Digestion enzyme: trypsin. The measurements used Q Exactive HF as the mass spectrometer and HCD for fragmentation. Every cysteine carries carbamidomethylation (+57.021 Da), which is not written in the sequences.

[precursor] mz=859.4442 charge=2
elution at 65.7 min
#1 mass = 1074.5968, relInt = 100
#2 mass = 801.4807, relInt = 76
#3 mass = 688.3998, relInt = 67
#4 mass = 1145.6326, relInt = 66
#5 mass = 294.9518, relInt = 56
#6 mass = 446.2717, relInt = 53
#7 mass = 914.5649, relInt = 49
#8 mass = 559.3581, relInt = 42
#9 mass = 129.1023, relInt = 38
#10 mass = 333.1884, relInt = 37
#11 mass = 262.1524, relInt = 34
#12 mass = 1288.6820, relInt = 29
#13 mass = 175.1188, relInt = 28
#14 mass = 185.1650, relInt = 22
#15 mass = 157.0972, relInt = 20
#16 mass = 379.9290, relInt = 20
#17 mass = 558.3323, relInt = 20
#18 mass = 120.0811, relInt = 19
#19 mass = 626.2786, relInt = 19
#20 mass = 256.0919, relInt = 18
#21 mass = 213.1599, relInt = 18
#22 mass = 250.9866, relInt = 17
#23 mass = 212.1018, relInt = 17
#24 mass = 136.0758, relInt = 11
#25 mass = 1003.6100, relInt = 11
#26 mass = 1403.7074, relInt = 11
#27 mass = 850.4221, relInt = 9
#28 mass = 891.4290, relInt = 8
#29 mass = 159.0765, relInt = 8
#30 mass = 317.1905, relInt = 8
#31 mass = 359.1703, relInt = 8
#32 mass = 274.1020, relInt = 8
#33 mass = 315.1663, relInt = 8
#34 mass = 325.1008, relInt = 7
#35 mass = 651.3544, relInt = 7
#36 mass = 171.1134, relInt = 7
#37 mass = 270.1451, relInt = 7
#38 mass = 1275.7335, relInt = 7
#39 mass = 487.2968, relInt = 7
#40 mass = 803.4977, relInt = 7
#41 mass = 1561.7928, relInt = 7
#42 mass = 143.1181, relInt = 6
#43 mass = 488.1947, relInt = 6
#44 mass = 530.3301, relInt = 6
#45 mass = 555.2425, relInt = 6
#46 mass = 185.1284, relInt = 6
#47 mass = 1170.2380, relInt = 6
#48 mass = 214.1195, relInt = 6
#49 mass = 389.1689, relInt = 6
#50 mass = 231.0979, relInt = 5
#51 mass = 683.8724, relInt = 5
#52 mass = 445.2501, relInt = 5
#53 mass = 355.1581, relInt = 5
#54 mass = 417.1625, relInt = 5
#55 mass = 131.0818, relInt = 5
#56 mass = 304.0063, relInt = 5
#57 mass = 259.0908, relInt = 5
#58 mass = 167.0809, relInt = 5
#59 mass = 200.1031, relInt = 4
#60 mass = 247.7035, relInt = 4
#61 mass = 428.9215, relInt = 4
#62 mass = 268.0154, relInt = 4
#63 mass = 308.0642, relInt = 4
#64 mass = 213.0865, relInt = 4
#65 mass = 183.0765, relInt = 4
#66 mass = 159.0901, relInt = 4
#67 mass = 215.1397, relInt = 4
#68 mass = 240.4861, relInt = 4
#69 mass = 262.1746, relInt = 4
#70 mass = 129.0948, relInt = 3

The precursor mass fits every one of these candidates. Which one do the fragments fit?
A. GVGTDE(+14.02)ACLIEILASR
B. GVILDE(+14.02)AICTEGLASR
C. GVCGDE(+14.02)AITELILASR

Answer: A, GVGTDE(+14.02)ACLIEILASR. Matched b and y ions per candidate: 16 for A, 6 for B and 8 for C.

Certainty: fairly confident
Fragment ions: 129.1023 a2+ | 131.0818 internal GT-CO | 157.0972 b2+ | 159.0765 internal GT | 175.1188 y1+ | 185.1284 internal LA | 214.1195 b3+ | 231.0979 internal DE(+14.02)-CO | 256.0919 internal GTD-H2O | 259.0908 internal DE(+14.02) | 262.1524 y2+ | 274.1020 internal GTD | 315.1663 b4+ | 333.1884 y3+ | 417.1625 internal GTDE(+14.02) | 446.2717 y4+ | 555.2425 b6-H2O+ | 559.3581 y5+ | 626.2786 b7-H2O+ | 688.3998 y6+ | 801.4807 y7+ | 914.5649 y8+ | 1074.5968 y9+ | 1145.6326 y10+ | 1288.6820 y11+ | 1403.7074 y12+ | 1561.7928 y14+